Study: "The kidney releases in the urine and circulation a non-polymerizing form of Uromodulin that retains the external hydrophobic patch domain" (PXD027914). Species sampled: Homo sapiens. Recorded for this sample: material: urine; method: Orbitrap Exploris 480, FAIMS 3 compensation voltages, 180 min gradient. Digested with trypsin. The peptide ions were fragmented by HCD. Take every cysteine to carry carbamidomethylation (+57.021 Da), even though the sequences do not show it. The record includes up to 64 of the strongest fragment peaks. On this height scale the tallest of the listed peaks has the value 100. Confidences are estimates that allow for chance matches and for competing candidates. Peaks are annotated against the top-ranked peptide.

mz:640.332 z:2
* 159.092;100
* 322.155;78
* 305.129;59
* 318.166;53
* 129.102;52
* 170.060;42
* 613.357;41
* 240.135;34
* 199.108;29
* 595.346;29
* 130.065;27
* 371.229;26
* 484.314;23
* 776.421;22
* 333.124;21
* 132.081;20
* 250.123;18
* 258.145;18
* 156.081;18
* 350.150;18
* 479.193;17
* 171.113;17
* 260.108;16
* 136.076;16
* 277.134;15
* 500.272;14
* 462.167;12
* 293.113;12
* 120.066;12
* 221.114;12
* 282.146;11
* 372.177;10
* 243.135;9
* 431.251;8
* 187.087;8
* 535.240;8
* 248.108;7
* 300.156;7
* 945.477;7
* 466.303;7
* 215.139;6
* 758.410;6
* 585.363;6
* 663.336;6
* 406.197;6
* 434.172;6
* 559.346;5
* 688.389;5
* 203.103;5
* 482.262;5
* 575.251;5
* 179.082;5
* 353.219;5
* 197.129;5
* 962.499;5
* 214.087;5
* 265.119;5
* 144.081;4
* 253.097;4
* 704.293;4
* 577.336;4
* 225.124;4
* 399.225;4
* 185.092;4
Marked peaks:
120.07	y1
136.08	Imm-Y
159.09	Imm-W
203.10	y2-H2O
221.11	y2
300.16	y3-H2O
318.17	y3
322.16	a2
350.15	b2
353.22	int IEK-H2O
371.23	int IEK
372.18	int EIE
406.20	int YEI
431.25	y4
479.19	b3
484.31	int IEKI
500.27	int EIEK
535.24	int YEIE
559.35	y5
688.39	y6
945.48	b7-NH3
962.50	b7
Proposed sequence: WYEIEKIPTT (prob. 99%)
Modifications: none; Elemental formula: C61H90N12O18; Monoisotopic mass: 1278.6496 Da; Bond coverage: 8 of 9; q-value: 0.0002; Protein match: Apolipoprotein D (APOD, P05090); Location: 46-55; Species: Homo sapiens; Peptide ends: one end was not made by the enzyme; Order not shown by the fragments: W1-Y2